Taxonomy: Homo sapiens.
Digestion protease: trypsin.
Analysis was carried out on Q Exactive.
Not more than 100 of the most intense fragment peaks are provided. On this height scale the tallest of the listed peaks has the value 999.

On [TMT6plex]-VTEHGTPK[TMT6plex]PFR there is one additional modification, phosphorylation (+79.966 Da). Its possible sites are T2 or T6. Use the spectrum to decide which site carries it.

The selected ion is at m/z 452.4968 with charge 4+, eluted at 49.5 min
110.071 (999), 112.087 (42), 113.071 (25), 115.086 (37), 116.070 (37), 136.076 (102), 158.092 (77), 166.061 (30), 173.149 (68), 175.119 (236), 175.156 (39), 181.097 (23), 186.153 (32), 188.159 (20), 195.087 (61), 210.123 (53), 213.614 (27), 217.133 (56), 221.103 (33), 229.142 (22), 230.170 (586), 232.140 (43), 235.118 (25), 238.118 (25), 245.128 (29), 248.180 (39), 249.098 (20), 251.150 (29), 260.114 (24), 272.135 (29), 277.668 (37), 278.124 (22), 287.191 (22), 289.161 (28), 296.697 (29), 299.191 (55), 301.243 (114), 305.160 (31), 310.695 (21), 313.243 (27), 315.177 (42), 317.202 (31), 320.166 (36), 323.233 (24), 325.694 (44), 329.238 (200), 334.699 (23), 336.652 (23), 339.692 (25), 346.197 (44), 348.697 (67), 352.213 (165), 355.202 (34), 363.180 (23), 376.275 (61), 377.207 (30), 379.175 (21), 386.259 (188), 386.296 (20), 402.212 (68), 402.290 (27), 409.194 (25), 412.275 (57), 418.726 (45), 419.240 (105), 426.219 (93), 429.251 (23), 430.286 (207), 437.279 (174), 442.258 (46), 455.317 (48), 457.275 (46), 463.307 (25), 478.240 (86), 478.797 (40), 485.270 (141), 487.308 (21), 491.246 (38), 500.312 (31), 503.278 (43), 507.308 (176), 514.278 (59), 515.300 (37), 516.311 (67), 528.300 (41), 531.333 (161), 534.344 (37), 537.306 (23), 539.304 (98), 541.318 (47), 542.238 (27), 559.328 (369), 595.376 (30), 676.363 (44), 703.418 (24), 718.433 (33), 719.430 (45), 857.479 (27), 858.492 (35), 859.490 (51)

A modification at T6 accounts for b4(2+) at 348.697, b2 at 430.286 and b3 at 559.328, whereas one at T2 does not. Answer: T6 ([TMT6plex]-VTEHGT[Phospho]PK[TMT6plex]PFR).

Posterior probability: 99%
Annotation: 110.071 -> Imm-H, 112.087 -> Imm-R-NH3, 158.092 -> y1-NH3, 175.119 -> y1, 195.087 -> internal HG, 210.123 -> y3(2+), 217.133 -> internal PF-CO, 230.170 -> tag ion, 245.128 -> internal PF, 301.243 -> a1, 305.160 -> y2-NH3, 329.238 -> b1, 339.692 -> b4-H2O(2+), 348.697 -> b4(2+), 377.207 -> b5(2+), 402.212 -> y3-NH3, 402.290 -> a2, 412.275 -> b2-H2O, 418.726 -> b6-H3PO4(2+), 419.240 -> y3, 430.286 -> b2, 437.279 -> y5(2+), 455.317 -> internal PK[TMT6plex], 478.797 -> y6-H3PO4(2+), 507.308 -> y7-H3PO4(2+), 531.333 -> a3, 541.318 -> b3-H2O, 559.328 -> b3